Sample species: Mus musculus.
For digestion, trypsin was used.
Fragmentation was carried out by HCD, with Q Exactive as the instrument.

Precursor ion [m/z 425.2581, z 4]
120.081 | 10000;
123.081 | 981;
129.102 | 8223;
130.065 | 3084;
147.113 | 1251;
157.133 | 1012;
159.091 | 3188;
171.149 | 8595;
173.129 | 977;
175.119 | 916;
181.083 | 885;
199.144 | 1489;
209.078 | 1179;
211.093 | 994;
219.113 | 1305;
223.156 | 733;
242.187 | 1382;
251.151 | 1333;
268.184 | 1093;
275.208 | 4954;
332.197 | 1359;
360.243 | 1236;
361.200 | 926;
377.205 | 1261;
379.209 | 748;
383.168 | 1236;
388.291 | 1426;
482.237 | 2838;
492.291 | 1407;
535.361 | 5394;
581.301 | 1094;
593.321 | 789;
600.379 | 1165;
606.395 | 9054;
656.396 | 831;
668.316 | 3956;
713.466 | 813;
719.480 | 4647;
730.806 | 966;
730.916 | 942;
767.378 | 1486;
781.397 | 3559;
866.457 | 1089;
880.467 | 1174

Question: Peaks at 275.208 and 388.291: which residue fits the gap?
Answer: Gap 113.083: leucine or isoleucine (L/I), residue mass 113.084.

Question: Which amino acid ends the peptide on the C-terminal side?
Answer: K (lysine).

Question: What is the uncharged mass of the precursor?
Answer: A neutral mass of 1697.003 Da follows from (m/z − 1.00728) × 4.

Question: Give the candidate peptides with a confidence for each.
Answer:
* VVSTHGVWLLAFLKK (0.99)

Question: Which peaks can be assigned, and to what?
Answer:
147.113 → y1
275.208 → y2
388.291 → y3
535.361 → y4
268.184 → y4^2
606.395 → y5
719.480 → y6
360.243 → y6^2
656.396 → y11^2
199.144 → b2
581.301 → b6
866.457 → b8
129.102 → y1-H2O
171.149 → a2
219.113 → int(AF)
242.187 → int(LK)
332.197 → int(LAF)
383.168 → int(STHG)
120.081 → imm F
159.091 → imm W